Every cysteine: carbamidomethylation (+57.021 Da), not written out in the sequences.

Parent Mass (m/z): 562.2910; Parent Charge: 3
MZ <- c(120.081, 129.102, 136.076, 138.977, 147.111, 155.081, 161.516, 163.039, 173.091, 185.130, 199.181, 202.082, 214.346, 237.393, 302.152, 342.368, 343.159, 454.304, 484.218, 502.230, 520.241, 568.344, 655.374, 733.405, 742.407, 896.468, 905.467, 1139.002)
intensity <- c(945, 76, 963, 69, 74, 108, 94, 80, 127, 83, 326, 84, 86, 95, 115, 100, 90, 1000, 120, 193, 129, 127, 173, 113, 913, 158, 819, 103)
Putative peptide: EAFTALFYSSNPPLK
Posterior probability: 99%
Not ruled out: none found
Chemical formula: C80H117N17O23
Mass error: +0.2 ppm
Bonds covered: 7 of 14
From protein: Ras GTPase-activating-like protein IQGAP1 (LOC113496366, A0A7E5VSN3)
Position in protein: 832-846
Order taken from the database: E1-A5, L6-F7, P12-L14
Peak assignments:
y(1) 147.111
y(4) 454.304
y(5) 568.344
y(6) 655.374
y(7) 742.407
y(8) 905.467
b(5) 520.241
y(1)-H2O 129.102
b(5)-H2O 502.230
a(2) 173.091
internal-AL 185.130
internal-SN 202.082
Imm-F 120.081
Imm-Y 136.076

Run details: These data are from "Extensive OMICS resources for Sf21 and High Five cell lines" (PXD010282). Organisms in this study: Spodoptera frugiperda and Trichoplusia ni. Sample conditions: strain: High Five; material: cells; extract: tryptic peptides, high pH reversed-phase prefractionated; method: MaxQuant Andromeda peak list, HCD FTMS. The proteins had been digested by trypsin. Note that fragments of known charge are reported as if singly charged.